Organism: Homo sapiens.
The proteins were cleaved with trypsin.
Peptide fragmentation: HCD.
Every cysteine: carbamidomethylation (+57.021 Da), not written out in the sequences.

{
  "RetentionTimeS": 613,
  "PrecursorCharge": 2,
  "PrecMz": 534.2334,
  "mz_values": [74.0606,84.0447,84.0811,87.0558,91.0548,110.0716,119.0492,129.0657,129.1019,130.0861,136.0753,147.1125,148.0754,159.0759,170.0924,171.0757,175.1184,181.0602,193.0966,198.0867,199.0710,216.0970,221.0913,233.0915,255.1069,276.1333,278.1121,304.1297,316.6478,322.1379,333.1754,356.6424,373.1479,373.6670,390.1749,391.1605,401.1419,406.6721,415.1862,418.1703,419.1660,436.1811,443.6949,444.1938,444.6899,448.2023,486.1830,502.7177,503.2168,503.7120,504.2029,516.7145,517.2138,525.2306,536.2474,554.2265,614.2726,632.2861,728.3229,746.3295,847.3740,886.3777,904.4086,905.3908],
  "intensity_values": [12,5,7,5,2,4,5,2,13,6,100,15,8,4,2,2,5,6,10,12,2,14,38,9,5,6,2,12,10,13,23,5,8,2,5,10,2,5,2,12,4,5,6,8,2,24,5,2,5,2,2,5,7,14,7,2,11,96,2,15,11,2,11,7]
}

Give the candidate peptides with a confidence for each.
YGTNPSN[Deamidated]GEK
Confidence: 99%

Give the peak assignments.
74.0606 (imm T), 84.0447 (imm E-H2O), 84.0811 (imm K-NH3), 87.0558 (imm N), 129.1019 (y1-H2O), 130.0861 (y1-NH3), 136.0753 (imm Y), 147.1125 (y1), 159.0759 (GT internal), 193.0966 (a2), 198.0867 (TN-H2O internal), 216.0970 (TN internal), 221.0913 (b2), 304.1297 (b3-H2O), 316.6478 (y6 2+), 322.1379 (b3), 333.1754 (y3), 373.6670 (y7 2+), 415.1862 (y8-H2O 2+), 418.1703 (b4-H2O), 436.1811 (b4), 443.6949 (y9-H2O 2+), 444.1938 (y9-NH3 2+), 448.2023 (y4), 486.1830 (PSN[Deamidated]GE internal), 525.2306 (precursor-H2O 2+), 614.2726 (y6-H2O), 632.2861 (y6), 728.3229 (y7-H2O), 746.3295 (y7), 847.3740 (y8)

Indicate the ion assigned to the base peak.
The peak at m/z 136.0753 is the ion imm Y, which here means the immonium ion of tyrosine.

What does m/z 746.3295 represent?
m/z 746.3295 represents y7, namely the last 7 residues (NPSNGEK), charge 1+.